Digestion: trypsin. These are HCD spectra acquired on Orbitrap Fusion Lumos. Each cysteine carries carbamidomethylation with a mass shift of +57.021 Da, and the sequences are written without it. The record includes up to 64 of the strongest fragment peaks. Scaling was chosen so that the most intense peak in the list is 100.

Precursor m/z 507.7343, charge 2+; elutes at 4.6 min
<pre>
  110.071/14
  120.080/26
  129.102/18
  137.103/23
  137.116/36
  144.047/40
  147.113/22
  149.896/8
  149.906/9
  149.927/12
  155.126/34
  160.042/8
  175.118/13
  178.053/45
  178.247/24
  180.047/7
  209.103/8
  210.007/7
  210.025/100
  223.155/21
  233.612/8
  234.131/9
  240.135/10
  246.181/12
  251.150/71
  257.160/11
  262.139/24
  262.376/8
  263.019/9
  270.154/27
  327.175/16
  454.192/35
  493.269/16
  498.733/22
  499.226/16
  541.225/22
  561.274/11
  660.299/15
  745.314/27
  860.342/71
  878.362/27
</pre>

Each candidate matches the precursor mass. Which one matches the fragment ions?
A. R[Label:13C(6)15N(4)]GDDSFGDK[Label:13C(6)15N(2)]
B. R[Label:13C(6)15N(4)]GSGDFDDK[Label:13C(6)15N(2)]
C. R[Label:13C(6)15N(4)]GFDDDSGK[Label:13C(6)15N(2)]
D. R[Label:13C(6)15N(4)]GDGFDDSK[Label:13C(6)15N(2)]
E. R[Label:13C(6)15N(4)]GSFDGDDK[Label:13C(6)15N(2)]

Answer: A

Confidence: confident
Fragment matches: 120.080 (imm. F), 137.116 (y1-H2O), 155.126 (y1), 270.154 (y2), 327.175 (y3), 454.192 (b4), 498.733 (prec-H2O(2+)), 541.225 (b5), 561.274 (y5), 745.314 (b7), 860.342 (b8)